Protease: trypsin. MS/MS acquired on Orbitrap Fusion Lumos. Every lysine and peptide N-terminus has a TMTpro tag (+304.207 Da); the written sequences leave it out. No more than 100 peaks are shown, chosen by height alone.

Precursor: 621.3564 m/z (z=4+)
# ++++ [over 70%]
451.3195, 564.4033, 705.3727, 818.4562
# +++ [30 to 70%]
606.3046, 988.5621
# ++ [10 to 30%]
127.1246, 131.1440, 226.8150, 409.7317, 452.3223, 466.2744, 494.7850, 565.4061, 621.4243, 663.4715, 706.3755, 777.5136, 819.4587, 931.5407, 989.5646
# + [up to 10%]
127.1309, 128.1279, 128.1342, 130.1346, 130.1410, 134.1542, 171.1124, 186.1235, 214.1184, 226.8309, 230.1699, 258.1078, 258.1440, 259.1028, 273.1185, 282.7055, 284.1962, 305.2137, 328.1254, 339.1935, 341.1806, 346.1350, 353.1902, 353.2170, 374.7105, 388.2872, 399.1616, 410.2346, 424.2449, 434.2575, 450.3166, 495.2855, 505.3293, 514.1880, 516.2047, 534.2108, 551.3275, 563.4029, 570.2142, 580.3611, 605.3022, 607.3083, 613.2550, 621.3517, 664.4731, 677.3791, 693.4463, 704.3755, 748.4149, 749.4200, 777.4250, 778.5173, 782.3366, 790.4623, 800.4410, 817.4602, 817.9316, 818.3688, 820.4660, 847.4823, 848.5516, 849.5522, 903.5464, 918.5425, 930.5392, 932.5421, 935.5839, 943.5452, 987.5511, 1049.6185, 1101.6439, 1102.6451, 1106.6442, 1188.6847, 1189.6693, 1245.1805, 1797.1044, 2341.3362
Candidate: EGDVLLGISTSGNSANVIK
Confidence: very strong
Modified residues: only the fixed ones
Elemental formula: C95[13C]14H186N24[15N]4O36
Calculated mass: 2481.3936 Da
Intensity explained: 80%
Backbone bonds with an ion: 16 of 18
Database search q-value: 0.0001
Neutral mass: 2481.396 Da
Order not fixed by the main ion series: G2-D3, T10-S11
Ion assignments:
451.3195 y1
564.4033 y2
282.7055 y2++
663.4715 y3
777.5136 y4
848.5516 y5
935.5839 y6
1049.6185 y7
1106.6442 y8
434.2575 b1
606.3046 b3
705.3727 b4
818.4562 b5
931.5407 b6
988.5621 b7
1101.6439 b8
1188.6847 b9
930.5392 y16-NH3++
800.4410 b5-H2O
677.3791 a4
790.4623 a5
903.5464 a6
621.3517 precursor++++
171.1124 internal LG
186.1235 internal NV-CO
214.1184 internal NV
258.1440 internal GIS
259.1028 internal SGN
273.1185 internal NSA
284.1962 internal LLG
346.1350 internal SGNS
305.2137 cleaved tag
127.1246 reporter ion
127.1309 reporter ion
128.1279 reporter ion
128.1342 reporter ion
130.1346 reporter ion
130.1410 reporter ion
131.1440 reporter ion
134.1542 reporter ion
452.3223 y1 iso1
565.4061 y2 iso1
607.3083 b3 iso1
664.4731 y3 iso1
706.3755 b4 iso1
778.5173 y4 iso1
819.4587 b5 iso1
820.4660 b5 iso2
849.5522 y5 iso1
932.5421 b6 iso1
989.5646 b7 iso1
1102.6451 b8 iso1
Probably mixed in: TVQDVASYLEK/3 at m/z 621.02, with b2 505.3293, y2 580.3611, y3 693.4463, b4 748.4149, b5 847.4823, y5 943.5452